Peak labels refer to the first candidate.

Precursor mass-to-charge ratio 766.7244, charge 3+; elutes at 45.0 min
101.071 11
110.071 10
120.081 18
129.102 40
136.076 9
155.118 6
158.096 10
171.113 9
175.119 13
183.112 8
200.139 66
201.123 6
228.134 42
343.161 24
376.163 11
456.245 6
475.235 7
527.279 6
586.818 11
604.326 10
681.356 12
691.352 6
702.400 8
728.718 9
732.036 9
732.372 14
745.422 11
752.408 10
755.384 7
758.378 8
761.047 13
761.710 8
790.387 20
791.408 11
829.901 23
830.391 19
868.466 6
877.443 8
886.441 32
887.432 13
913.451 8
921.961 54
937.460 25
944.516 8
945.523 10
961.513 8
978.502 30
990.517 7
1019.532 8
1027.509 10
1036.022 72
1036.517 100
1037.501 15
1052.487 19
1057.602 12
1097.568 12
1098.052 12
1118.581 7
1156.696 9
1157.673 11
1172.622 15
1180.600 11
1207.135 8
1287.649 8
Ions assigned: none made
Putative peptide: no reliable match

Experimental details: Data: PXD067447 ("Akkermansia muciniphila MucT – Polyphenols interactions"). The sample under study is from Akkermansia muciniphila ATCC BAA-835. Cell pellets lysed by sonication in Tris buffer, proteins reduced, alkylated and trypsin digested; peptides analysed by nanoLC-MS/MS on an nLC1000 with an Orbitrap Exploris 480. Sample details: strain: MucT (ATCC BAA-835); material: cells; medium: basal medium; treatment: vehicle control; time: 21 h. The protein sample was treated with trypsin for digestion. For these measurements the instrument was Orbitrap Exploris 480 and fragmentation was done by HCD.